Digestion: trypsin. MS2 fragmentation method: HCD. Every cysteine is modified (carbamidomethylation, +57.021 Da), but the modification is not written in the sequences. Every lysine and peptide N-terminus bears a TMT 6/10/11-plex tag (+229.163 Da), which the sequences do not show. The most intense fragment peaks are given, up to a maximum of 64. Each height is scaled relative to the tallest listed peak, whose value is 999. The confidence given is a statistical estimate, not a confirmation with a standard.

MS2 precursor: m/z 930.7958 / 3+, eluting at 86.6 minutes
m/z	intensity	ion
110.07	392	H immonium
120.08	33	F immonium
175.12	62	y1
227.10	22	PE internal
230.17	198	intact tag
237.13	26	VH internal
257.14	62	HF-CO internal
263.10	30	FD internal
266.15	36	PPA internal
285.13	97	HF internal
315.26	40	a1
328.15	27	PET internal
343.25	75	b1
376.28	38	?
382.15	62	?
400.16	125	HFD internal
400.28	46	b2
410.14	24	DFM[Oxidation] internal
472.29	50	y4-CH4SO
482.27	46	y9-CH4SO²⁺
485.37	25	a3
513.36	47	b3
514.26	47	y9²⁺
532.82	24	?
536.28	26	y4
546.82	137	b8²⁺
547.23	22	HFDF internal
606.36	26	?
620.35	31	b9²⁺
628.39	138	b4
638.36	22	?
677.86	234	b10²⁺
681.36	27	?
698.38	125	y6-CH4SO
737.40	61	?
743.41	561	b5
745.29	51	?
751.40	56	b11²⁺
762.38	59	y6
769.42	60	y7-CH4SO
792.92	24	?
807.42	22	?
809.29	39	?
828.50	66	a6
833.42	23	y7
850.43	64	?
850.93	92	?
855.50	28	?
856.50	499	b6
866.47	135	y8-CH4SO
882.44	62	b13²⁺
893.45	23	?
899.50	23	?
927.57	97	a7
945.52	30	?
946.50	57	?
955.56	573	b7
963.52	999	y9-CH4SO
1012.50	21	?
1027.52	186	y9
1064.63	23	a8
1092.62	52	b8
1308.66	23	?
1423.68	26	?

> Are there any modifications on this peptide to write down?
Yes. On the peptide: oxidation on M12 and oxidation on M21.

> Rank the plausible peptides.
LGIDDLVHFDFM[Oxidation]DPPAPETLM[Oxidation]R [99%]

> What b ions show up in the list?
b1, b2, b3, b4, b5, b6, b7, b8, b9, b10, b11 and b13.

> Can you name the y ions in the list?
y1, y4, y6, y7 and y9.